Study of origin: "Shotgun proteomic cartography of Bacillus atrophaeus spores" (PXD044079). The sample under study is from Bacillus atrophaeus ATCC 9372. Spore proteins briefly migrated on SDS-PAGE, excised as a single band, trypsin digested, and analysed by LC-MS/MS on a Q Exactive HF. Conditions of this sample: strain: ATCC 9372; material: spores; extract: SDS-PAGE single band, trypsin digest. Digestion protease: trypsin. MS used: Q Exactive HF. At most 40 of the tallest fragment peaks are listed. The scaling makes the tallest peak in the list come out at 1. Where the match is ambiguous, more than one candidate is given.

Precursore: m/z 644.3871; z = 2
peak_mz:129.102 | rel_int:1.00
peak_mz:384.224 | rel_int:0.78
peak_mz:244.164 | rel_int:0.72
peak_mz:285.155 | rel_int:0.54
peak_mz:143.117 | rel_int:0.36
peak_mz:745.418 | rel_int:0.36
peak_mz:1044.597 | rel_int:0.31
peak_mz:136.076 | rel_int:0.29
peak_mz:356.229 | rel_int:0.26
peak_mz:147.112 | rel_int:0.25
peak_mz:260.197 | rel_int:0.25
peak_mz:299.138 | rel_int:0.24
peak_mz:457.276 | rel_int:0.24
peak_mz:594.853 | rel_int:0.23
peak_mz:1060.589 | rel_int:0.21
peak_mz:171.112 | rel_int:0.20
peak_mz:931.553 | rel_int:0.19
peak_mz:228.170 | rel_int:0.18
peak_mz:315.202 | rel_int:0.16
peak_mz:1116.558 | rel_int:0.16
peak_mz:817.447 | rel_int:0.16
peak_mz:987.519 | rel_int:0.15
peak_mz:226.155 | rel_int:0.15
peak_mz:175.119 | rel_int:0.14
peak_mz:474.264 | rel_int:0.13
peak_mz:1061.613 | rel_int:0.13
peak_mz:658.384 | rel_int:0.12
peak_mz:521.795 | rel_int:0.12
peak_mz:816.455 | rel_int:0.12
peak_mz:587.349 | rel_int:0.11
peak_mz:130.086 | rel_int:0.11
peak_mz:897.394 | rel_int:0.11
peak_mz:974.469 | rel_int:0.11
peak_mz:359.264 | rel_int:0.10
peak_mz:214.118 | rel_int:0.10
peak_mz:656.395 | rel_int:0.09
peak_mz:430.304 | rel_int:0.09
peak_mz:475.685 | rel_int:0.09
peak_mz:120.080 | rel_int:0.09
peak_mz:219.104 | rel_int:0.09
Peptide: VKEFKDILAPK (0.99)
PTMs: none; Theoretical neutral mass: 1286.7598 Da; Error: -0.1 ppm; Explained intensity: 44%; Cleavages seen: 7 of 10; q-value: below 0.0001; Species: Bacillus atrophaeus; Residues the ladder does not order: F4-K5, D6-L8
Ion assignments:
mz,ion
147.112,y1 +K
244.164,y2 +P
315.202,y3 +A
656.395,y6 +DIL
931.553,y8 +FK
1060.589,y9 +E
594.853,y10++ +K
228.170,b2 +VK
1044.597,b9
129.102,y1-H2O
130.086,y1-NH3
226.155,y2-H2O
457.276,y8-H2O++
521.795,y9-H2O++
120.080,imm. F
Probably co-isolated: AVENGASAIVAER, charge 2, m/z 643.84; its peaks: b2 171.112, y1 175.119, y4 474.264, y5 587.349, y6 658.384, y7 745.418, y8 816.455, y10 987.519, y11 1116.558